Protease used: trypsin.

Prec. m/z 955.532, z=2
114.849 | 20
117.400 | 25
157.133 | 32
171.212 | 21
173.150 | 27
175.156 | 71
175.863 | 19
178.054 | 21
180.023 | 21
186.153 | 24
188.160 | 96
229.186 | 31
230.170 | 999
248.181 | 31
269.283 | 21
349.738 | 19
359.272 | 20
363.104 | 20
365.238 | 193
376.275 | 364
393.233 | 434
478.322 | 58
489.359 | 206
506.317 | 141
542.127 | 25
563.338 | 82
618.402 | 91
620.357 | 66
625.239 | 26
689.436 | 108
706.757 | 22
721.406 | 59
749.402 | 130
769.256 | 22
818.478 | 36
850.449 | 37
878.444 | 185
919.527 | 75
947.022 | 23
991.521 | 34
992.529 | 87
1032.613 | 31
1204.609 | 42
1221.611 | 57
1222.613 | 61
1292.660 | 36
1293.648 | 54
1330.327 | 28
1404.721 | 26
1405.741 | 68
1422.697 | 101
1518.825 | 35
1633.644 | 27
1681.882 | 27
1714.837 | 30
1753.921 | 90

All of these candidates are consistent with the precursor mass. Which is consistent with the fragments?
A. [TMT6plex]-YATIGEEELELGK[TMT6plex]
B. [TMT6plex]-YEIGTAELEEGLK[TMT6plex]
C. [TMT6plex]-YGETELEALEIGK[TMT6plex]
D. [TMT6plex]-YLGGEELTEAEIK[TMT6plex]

[TMT6plex]-YLGGEELTEAEIK[TMT6plex], candidate D.

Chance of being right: 99%
Fragment annotation:
230.170  tag ion
393.233  b1
376.275  y1
489.359  y2
365.238  a1
878.444  b6
506.317  b2
749.402  b5
689.436  y4
618.402  y3
563.338  b3
919.527  y6
620.357  b4
1222.613  b9 13C
721.406  a5
478.322  a2
1221.611  b9
850.449  a6
818.478  y5
1292.660  b10
991.521  b7
1032.613  y7
947.022  precursor-NH3 2+